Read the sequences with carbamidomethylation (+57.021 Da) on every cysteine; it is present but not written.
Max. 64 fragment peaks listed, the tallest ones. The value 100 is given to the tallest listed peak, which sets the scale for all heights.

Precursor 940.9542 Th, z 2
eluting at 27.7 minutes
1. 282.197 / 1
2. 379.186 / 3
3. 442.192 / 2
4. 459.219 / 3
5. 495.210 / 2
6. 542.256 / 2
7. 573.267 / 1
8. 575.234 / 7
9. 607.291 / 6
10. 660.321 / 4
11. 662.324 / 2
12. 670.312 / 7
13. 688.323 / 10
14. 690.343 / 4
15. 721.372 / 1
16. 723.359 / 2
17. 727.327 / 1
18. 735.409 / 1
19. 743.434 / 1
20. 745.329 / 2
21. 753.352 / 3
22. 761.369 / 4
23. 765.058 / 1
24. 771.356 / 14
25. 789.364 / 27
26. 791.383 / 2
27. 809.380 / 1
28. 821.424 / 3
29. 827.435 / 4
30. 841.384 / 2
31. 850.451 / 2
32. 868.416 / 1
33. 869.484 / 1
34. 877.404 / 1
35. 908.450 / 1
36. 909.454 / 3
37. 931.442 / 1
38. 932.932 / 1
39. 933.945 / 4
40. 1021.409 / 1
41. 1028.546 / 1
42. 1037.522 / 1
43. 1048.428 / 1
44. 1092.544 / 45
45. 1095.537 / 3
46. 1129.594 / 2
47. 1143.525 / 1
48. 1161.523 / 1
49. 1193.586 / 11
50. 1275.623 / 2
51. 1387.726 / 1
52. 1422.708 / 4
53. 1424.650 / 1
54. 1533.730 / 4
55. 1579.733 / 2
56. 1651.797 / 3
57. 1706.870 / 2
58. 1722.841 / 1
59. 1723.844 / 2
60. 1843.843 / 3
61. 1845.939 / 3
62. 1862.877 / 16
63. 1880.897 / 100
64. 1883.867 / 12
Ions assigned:
607.291  y5
821.424  y7 +TI
908.450  y8 +S
1092.544  y10 +PS
1193.586  y11 +T
1651.797  y15
1722.841  y16 +A
575.234  b6
688.323  b7 +L
789.364  b8 +T
1161.523  b12
1387.726  b14 +IL
1028.546  y10-CH4SO
1129.594  y11-CH4SO
1533.730  y14-NH3
442.192  b5-H2O
670.312  b7-H2O
771.356  b8-H2O
868.416  b9-H2O
1143.525  b12-H2O
660.321  a7
761.369  a8
1880.897  precursor
1723.844  y16 13C
Peptide call: SAATEDLTPSSTILDGM[+15.9949]R
Confidence in the match: 99%
PTMs: oxidation on M17
Elemental formula: C76H129N21O32S
Theoretical neutral mass: 1879.8833 Da
Intensity explained: 71%
Specificity: one end was not made by the enzyme

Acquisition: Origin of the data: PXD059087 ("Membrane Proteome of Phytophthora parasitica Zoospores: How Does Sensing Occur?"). The sample comes from Phytophthora nicotianae. Experimental condition: material: zoospore flagella membrane fraction; time: zoospore stage; medium: V8 liquid medium, then 2% water agar for 7 days, zoospores released in water; extract: membrane-enriched (Mem-PER), SDS-PAGE gel band in-gel tryptic digest. Enzyme used for proteolysis: trypsin. Measurements were performed with timsTOF Pro as the instrument.